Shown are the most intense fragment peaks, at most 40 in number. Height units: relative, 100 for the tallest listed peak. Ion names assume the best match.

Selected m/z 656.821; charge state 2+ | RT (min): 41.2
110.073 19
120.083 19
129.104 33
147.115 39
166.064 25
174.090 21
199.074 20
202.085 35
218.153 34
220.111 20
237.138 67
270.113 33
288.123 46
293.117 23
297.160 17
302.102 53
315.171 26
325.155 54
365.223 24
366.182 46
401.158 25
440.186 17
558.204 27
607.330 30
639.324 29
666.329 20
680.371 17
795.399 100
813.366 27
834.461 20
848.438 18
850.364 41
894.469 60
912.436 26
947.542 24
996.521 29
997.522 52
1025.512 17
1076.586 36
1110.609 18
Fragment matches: 129.104 [y1-H2O]; 147.115 [y1]; 199.074 [b2-H2O]; 218.153 [y2]; 270.113 [b3-H2O]; 288.123 [b3]; 401.158 [b4-H2O]; 680.371 [y6]; 795.399 [y7]; 894.469 [y8]; 1025.512 [y9]
Peptide: ESAMVN[Deamidated]GYELAK [0.99]
Mods: deamidation on N6
Formula: C56H89N13O21S
Backbone bonds with an ion: 6 of 11
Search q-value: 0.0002
Measured neutral mass: 1311.627 Da
Residues the ladder does not order: E1-A3, G7-L10

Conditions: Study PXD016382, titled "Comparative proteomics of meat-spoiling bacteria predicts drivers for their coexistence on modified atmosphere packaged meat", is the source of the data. Sample conditions: material: bacterial cells; medium: meat simulation medium; time: exponential growth phase. Digest: trypsin. MS2 spectra: HCD, acquired on Q Exactive HF-X.